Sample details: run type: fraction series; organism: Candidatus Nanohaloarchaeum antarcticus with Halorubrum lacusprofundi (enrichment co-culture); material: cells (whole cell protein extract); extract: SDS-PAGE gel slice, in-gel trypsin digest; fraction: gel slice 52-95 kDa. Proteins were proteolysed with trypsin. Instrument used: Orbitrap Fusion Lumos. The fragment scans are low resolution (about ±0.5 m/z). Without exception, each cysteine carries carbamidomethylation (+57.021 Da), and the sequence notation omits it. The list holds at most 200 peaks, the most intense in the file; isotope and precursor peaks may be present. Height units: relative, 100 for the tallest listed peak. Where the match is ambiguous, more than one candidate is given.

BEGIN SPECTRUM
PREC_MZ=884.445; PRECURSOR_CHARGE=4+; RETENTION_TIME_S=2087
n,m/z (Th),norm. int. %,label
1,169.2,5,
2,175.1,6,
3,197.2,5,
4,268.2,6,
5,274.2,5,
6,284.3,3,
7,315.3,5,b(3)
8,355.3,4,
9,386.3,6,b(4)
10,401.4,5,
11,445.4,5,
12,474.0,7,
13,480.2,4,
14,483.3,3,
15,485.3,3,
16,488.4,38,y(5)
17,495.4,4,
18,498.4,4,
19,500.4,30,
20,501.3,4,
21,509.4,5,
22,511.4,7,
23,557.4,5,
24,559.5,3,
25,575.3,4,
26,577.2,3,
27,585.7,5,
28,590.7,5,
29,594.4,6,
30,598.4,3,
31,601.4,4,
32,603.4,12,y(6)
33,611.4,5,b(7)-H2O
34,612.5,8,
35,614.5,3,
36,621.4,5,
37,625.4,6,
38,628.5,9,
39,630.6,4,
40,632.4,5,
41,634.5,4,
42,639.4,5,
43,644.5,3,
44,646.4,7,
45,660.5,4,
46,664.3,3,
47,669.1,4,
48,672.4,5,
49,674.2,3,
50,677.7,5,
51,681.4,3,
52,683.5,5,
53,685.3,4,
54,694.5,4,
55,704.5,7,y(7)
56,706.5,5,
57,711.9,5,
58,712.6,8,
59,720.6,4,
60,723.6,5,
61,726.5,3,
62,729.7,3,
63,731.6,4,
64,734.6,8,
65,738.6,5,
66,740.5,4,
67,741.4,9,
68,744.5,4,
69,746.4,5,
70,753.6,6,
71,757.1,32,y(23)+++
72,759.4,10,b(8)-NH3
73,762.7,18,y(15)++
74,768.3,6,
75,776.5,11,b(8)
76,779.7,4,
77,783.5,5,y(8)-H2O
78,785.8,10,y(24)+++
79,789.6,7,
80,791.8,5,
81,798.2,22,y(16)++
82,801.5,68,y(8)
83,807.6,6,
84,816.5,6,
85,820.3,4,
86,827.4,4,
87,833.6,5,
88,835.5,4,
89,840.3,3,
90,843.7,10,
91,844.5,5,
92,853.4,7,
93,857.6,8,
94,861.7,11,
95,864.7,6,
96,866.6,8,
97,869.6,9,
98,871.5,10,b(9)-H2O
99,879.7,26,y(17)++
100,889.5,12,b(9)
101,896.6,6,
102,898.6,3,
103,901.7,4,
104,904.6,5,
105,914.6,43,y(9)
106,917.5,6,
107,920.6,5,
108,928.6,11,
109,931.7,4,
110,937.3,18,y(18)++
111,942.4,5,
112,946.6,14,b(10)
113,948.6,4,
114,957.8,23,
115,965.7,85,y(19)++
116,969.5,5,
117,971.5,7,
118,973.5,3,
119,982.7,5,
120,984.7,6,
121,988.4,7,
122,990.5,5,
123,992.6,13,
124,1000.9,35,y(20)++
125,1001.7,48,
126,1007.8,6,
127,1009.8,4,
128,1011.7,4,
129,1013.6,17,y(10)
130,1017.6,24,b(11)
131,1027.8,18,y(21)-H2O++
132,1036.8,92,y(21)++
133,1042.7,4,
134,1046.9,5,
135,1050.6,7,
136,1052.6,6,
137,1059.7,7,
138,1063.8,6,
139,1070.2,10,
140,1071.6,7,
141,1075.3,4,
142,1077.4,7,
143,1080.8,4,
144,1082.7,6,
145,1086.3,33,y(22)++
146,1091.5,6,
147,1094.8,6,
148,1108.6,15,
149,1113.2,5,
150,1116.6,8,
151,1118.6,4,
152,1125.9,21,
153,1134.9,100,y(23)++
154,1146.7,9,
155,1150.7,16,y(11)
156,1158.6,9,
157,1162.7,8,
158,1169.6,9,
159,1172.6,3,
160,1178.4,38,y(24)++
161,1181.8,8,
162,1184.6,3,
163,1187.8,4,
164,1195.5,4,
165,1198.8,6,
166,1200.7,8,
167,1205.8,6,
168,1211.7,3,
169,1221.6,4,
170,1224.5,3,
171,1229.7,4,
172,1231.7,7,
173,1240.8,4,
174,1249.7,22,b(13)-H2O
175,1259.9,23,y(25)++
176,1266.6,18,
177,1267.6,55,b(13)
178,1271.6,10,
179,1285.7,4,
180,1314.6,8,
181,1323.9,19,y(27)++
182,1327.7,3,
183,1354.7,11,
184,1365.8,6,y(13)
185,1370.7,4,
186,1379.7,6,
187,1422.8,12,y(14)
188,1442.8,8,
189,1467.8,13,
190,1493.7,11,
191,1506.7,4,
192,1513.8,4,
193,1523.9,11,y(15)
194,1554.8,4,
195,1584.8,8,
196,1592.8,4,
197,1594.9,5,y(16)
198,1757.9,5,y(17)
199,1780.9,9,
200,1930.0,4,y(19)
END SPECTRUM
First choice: ISNAGSVFLGAYSPVAAGDYATGTNHVLPTN[Deamidated]GGAKR
Estimated probability: 0.98
Cleavages seen: 25 of 35 | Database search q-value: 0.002 | Order taken from the database: I1-N3, G5-F8, T24-N25, G32-R36